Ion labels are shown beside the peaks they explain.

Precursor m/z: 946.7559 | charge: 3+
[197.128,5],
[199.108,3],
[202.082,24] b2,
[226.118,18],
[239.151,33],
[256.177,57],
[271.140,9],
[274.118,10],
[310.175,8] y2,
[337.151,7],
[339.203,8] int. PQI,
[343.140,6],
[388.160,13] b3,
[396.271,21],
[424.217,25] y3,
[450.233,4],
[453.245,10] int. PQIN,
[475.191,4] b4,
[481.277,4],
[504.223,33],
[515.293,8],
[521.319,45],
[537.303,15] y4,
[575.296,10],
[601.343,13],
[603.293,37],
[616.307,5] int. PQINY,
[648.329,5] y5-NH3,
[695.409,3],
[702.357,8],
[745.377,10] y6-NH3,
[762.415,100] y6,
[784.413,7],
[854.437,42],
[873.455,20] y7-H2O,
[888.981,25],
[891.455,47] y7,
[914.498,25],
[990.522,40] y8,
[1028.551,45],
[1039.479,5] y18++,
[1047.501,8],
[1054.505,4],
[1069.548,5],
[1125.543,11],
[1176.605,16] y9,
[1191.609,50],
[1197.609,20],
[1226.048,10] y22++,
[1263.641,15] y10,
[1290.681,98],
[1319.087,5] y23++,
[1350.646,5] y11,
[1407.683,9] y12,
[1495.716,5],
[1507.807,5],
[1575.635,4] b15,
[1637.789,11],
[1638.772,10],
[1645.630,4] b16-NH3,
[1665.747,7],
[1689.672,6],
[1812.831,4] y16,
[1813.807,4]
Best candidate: SNWSNGDQHFGNSGSSWVEPQINYK - 99%
Modified residues: none; Calculated mass: 2837.2430 Da; Matched intensity: 36%; Species: Mus musculus; Order taken from the database: S1-N2, N5-D7, Q8-H9, F10-S13, P20-Q21, Y24-K25

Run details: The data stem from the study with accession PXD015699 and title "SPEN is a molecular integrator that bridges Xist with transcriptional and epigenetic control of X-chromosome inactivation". The sample analysed here came from Mus musculus. Experimental condition: material: nuclear extract; extract: GFP-trap immunoprecipitate. The protease here was trypsin. Acquired on Q Exactive HF-X with HCD.